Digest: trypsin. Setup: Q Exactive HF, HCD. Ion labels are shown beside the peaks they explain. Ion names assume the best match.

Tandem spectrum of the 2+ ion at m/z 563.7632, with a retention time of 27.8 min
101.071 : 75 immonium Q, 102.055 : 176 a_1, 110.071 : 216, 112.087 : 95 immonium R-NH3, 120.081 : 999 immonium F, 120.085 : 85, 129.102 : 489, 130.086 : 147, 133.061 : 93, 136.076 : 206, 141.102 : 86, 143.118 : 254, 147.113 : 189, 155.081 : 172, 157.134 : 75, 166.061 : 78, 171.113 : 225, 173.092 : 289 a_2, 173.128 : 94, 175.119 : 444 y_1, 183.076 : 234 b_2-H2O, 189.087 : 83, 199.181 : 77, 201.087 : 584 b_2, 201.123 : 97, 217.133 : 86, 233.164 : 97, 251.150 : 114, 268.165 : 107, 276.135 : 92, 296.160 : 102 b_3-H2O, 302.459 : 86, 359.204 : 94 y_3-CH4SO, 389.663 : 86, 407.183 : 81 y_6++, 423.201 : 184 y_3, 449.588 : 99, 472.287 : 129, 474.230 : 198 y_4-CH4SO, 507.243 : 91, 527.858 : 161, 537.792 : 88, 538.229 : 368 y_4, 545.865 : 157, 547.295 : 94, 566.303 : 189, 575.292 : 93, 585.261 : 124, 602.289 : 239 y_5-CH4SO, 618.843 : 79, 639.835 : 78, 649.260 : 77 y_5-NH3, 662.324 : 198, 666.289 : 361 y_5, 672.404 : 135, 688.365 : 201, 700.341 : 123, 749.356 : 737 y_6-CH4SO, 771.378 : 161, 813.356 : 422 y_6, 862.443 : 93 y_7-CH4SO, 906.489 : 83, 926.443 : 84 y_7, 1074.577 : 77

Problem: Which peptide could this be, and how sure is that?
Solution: EAIFQDTM(ox)R
Match probability: 99%
Lower-ranked matches: none in contention

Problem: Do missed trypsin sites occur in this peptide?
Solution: Count: 0.

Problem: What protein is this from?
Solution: Pulmonary surfactant-associated protein B (SFTPB, P07988), residues 85 to 93.